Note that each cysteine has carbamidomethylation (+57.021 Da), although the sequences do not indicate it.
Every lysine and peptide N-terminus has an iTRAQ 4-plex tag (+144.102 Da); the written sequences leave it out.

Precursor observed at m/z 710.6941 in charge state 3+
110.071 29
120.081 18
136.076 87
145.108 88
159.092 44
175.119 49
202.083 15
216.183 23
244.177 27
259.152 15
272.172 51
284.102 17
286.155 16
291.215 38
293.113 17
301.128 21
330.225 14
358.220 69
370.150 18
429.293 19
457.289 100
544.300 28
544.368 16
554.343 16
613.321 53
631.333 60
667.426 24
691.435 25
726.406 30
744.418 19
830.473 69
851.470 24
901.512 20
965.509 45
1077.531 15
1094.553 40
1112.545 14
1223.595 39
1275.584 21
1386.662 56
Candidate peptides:
1) VWNSIYEENCFKPR	very high
Calculated mass: 2129.0608 Da | Share of listed intensity explained: 64% | Cleavages seen: 12 of 13 | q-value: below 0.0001 | Precursor neutral mass: 2129.060 Da
Matched peaks: F immonium at 120.081; Y immonium at 136.076; cleaved tag at 145.108; W immonium at 159.092; y1 at 175.119; internal-NS at 202.083; a1 at 216.183; b1 at 244.177; y2 at 272.172; internal-YE at 293.113; internal-WN at 301.128; b3 at 544.300; y3 at 544.368; b4-H2O at 613.321; b4 at 631.333; y4 at 691.435; b5-H2O at 726.406; b5 at 744.418; y5 at 851.470; y6 at 965.509; y7-NH3 at 1077.531; y7 at 1094.553; y8 at 1223.595; y9 at 1386.662

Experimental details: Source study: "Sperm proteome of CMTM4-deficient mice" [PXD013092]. Sample organism: Mus musculus. Sample conditions: material: sperm; itraq mix: Cmtm4 knockout and wild type. Proteins were proteolysed with trypsin. Spectra were acquired on Q Exactive.